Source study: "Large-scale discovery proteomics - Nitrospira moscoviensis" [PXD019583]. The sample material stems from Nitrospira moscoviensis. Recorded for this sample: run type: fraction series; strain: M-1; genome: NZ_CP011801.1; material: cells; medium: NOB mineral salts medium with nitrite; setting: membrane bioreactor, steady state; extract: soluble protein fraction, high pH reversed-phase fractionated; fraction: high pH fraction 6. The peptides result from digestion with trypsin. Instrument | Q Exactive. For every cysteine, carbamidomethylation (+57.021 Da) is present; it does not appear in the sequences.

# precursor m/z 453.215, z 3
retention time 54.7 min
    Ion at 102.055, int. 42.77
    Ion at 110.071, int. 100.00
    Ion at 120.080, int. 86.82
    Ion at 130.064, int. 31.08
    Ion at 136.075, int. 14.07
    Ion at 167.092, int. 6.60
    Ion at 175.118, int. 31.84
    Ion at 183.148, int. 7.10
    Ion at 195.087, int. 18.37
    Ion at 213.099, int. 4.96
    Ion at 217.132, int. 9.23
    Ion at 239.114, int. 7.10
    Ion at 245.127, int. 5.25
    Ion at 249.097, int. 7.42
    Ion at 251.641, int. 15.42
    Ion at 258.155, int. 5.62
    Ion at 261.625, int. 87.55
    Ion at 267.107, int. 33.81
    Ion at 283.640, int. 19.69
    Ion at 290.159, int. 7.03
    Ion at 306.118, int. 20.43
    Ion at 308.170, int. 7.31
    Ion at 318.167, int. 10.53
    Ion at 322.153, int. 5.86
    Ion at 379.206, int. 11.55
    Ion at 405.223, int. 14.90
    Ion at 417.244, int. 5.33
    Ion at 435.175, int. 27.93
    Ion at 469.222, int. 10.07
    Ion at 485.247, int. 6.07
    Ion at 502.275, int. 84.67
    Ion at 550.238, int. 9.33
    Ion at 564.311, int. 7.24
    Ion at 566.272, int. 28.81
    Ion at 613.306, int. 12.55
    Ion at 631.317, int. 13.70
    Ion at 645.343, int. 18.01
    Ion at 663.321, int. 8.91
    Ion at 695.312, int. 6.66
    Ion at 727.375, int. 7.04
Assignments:
immonium E: 102.055
immonium H: 110.071
immonium F: 120.080
y1: 175.118
internal PF-CO: 217.132
a2: 239.114
internal PF: 245.127
b2-H2O: 249.097
y4-CH4SO^2: 251.641
y2-CH4SO: 258.155
b2: 267.107
y4^2: 283.640
y2: 322.153
y3-CH4SO: 405.223
b3-H2O: 435.175
y3: 469.222
y4-CH4SO: 502.275
b4: 550.238
y4: 566.272
y5-CH4SO: 631.317
b5: 663.321
y5: 695.312
Leading candidate: HEWPIEPFM(ox)R
Assignment confidence: confident
Lower-ranked matches: none in contention
Elemental formula: C63H88N16O16S | Monoisotopic mass: 1356.6285 Da | Explained intensity: 67% | Backbone bonds with an ion: 7 of 9 | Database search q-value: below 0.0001
Probable co-eluting peptide: HGLAIGHGHGPTDHFYFLER, 5+, precursor 453.02. Ions: b2 195.087, b3 308.170, b4 379.206, y3 417.244, y4 564.311, y5 727.375